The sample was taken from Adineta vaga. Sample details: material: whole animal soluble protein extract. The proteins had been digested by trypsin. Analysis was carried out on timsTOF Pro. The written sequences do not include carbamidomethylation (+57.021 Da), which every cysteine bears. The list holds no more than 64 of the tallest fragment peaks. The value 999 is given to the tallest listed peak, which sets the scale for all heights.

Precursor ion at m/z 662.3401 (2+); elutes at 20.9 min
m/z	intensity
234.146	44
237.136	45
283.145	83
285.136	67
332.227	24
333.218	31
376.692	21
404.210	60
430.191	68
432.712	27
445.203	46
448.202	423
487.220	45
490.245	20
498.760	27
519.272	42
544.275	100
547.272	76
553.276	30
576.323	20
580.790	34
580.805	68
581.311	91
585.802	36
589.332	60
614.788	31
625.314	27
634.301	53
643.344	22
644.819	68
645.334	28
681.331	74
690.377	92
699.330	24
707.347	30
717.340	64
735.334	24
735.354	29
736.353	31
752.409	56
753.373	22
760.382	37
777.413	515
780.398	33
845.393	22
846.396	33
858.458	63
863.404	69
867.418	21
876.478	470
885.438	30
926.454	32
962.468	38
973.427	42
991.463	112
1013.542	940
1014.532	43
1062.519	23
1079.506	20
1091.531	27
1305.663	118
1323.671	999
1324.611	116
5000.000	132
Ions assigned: 234.146 -> y2 +SK, 333.218 -> y3 +V, 589.332 -> y5 +QQ, 690.377 -> y6 +T, 777.413 -> y7 +S, 876.478 -> y8 +V, 1013.542 -> y9 +H, 580.805 -> y10++ +F, 448.202 -> b3 +YFH, 547.272 -> b4 +V, 634.301 -> b5 +S, 735.354 -> b6 +T, 863.404 -> b7 +Q, 991.463 -> b8 +Q, 760.382 -> y7-NH3, 858.458 -> y8-H2O, 498.760 -> y9-NH3++, 430.191 -> b3-H2O, 717.340 -> b6-H2O, 845.393 -> b7-H2O, 283.145 -> a2, 519.272 -> a4, 1323.671 -> prec, 237.136 -> HV internal, 285.136 -> FH internal, 445.203 -> STQQ internal, 581.311 -> y10++ M+1
Rank 1: YFHVSTQQVSK 0.99
PTMs: none; Calculated monoisotopic mass: 1322.6619 Da; Measured neutral mass: 1322.666 Da; Residues whose order the peaks leave open: S10-K11